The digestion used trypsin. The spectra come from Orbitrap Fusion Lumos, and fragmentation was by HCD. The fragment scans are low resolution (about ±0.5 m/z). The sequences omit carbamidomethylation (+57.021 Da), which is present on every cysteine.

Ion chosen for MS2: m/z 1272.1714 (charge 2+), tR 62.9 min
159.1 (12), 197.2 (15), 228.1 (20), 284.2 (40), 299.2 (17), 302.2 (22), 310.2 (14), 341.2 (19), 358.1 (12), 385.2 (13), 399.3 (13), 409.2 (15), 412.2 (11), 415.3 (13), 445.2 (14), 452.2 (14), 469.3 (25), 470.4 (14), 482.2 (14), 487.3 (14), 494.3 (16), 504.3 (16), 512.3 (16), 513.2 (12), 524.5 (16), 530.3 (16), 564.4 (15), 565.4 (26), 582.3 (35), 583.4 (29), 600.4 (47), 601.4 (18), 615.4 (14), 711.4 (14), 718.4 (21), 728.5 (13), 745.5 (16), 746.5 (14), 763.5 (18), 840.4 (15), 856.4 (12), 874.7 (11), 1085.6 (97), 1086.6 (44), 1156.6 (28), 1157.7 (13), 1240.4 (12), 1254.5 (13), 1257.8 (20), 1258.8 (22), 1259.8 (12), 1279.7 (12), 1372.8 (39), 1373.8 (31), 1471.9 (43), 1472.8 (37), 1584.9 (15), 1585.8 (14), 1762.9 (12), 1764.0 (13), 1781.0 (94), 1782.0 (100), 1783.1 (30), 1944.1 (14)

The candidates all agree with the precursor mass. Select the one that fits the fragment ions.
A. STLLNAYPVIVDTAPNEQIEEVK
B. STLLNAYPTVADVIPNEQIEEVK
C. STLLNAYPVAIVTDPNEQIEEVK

Answer: A (STLLNAYPVIVDTAPNEQIEEVK).

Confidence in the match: 99%
Ion assignments:
ion	m/z
y4	504.3
y6	745.5
y7	874.7
y9	1085.6
y10	1156.6
y11	1257.8
y12	1372.8
y13	1471.9
y14	1584.9
y16	1781.0
y17	1944.1
b3	302.2
b4	415.3
b6	600.4
b7	763.5
y4-NH3	487.3
y6-NH3	728.5
y16-H2O	1762.9
b3-H2O	284.2
b5-NH3	512.3
b6-H2O	582.3
a12	1258.8
b6 13C	601.4
y9 13C	1086.6
y10 13C	1157.7
y12 13C	1373.8
y13 13C	1472.8
y14 13C	1585.8
y16 13C	1782.0